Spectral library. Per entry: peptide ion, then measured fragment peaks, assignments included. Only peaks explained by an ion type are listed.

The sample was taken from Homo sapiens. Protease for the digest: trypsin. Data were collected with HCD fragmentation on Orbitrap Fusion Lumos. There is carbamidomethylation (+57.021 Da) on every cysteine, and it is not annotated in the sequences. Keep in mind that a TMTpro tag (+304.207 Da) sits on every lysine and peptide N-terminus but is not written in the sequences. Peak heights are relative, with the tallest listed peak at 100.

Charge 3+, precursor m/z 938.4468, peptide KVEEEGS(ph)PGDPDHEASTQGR
1097.496 | 100 y_10+
885.417 | 69 y_8+
619.316 | 28 y_6+
905.786 | 23 precursor-H3PO4+++
748.358 | 16 y_7+
675.381 | 16 b_7-H3PO4++
1366.596 | 15 y_13+
1079.487 | 13 y_10-H2O+
809.932 | 13 b_10-H3PO4++
110.071 | 11 H immonium
548.279 | 9 y_5+
305.215 | 9 tag ion
547.839 | 8 b_4++
737.517 | 8 b_1+
175.119 | 7 y_1+
640.871 | 7 b_6++
369.262 | 7 b_1++
683.801 | 7 y_13++
915.973 | 7 b_12-H3PO4++
461.247 | 7 y_4+
612.359 | 7 b_5++
1349.755 | 6 b_7-H3PO4+
443.212 | 6 y_8++
1269.539 | 5 y_12+
549.251 | 5 y_10++
232.141 | 5 y_2+
550.225 | 4 int. PDHEA
868.389 | 4 y_8-NH3+
267.109 | 4 int. HE
1621.681 | 4 y_16-H3PO4+
1212.523 | 4 y_11+
540.245 | 4 y_10-H2O++
1618.851 | 4 b_10-H3PO4+
730.347 | 4 y_7-H2O+
1080.466 | 4 y_10-NH3+
983.416 | 3 y_9-NH3+
479.188 | 3 int. PDHE
Estimated confidence: almost certain, 99%

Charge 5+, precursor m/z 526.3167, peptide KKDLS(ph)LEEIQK
451.320 | 100 y_1+
579.378 | 51 y_2+
428.953 | 47 b_3+++
562.352 | 45 y_2-NH3+
305.214 | 27 tag ion
561.367 | 18 y_2-H2O+
466.648 | 17 b_4+++
281.680 | 17 y_2-NH3++
646.037 | 9 b_8+++
603.023 | 9 b_7+++
369.262 | 6 b_1++
290.193 | 5 y_2++
226.164 | 5 y_1++
699.466 | 4 b_4++
390.611 | 4 b_2+++
692.463 | 4 y_3+
Estimated confidence: almost certain, 99%

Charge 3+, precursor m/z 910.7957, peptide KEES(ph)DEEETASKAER
878.467 | 100 precursor-H3PO4+++ 13C
878.132 | 47 precursor-H3PO4+++
175.119 | 38 y_1+
305.214 | 33 tag ion
1453.746 | 20 y_10+
1066.618 | 16 y_7+
1568.777 | 11 y_11+
727.879 | 11 y_10++ 13C
1325.703 | 10 y_9+ 13C
1195.665 | 10 y_8+
894.529 | 10 y_5+
1324.703 | 9 y_9+
533.810 | 9 y_7++
737.517 | 9 b_1+
965.568 | 9 y_6+
727.377 | 9 y_10++
1637.794 | 8 y_12-H3PO4+
718.372 | 8 y_10-H2O++
Estimated confidence: almost certain, 99%

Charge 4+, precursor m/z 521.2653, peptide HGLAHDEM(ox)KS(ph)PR
272.172 | 100 y_2+
175.119 | 84 y_1+
110.071 | 45 H immonium
499.295 | 39 b_2+
305.214 | 34 tag ion
250.151 | 33 b_2++
221.640 | 31 b_1++
683.416 | 28 b_4+
112.087 | 23 R-NH3 immonium
612.379 | 19 b_3+
468.254 | 17 b_6++
442.274 | 14 b_1+
306.693 | 13 b_3++
Estimated confidence: almost certain, 99%

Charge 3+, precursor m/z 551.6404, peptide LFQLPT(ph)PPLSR
569.340 | 100 y_5+
418.298 | 92 b_1+
749.429 | 77 y_7-H3PO4+
693.424 | 70 b_3+
565.366 | 60 b_2+
472.287 | 43 y_4+
120.081 | 39 F immonium
305.214 | 24 tag ion
652.377 | 24 y_6-H3PO4+
390.303 | 21 a_1+
665.430 | 16 a_3+
806.508 | 13 b_4+
537.371 | 10 a_2+
279.074 | 9 int. PT(ph)
778.512 | 9 a_4+
285.174 | 9 y_5++
175.119 | 8 y_1+
276.134 | 6 int. FQ
211.144 | 6 int. LP
847.409 | 5 y_7+
862.513 | 4 y_8-H3PO4+
Estimated confidence: almost certain, 99%